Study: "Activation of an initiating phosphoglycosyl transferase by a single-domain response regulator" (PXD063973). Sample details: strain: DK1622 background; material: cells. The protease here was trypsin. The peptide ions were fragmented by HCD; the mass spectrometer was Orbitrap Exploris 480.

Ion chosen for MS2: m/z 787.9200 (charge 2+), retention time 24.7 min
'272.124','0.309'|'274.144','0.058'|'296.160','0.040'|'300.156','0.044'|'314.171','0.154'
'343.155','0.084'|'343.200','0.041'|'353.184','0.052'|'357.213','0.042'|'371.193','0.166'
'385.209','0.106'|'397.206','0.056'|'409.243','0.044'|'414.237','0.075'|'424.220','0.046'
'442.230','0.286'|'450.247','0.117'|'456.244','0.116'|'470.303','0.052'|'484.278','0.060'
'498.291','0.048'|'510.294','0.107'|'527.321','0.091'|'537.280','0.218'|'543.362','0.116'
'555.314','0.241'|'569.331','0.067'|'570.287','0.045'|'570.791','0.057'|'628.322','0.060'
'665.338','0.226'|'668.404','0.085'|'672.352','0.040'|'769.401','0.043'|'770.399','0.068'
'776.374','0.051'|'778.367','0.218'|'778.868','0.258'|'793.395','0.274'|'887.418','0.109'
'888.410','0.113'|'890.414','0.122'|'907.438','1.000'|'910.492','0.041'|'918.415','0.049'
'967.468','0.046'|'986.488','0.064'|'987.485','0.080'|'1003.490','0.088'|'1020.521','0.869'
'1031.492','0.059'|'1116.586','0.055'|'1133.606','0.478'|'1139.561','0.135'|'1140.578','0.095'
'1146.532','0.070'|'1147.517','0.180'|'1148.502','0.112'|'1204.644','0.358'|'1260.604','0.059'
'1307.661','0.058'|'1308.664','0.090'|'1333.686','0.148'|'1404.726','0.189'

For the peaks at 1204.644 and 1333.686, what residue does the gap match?
A difference of 129.042 is observed; it matches glutamate (E), residue mass 129.043.

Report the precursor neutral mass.
1573.825 Da. Working: subtract the proton mass 1.00728 from the m/z, then multiply by 2.

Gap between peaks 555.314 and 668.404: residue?
For a gap of 113.090, the match is leucine or isoleucine (L/I), with residue mass 113.084.

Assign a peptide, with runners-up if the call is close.
AVAEALLNQQSGFAR
Conf.: firm, 99%
Competing matches: none in contention

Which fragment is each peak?
ion	m/z
y8	907.438
y9	1020.521
y10	1133.606
y11	1204.644
internal AEA	272.124
b5	442.230
y7	793.395
b6	555.314
y6	665.338
y5	537.280
y13	1404.726
b4	371.193
internal EAL	314.171
y12	1333.686
y8-NH3	890.414
y4	450.247
internal AEAL	385.209
a6	527.321
y9-NH3	1003.490
b7	668.404
a5	414.237
y10-NH3	1116.586
b4-H2O	353.184
y7-NH3	776.374
b5-H2O	424.220
internal VAE	300.156
a4	343.200
b9	910.492
internal EAL-H2O	296.160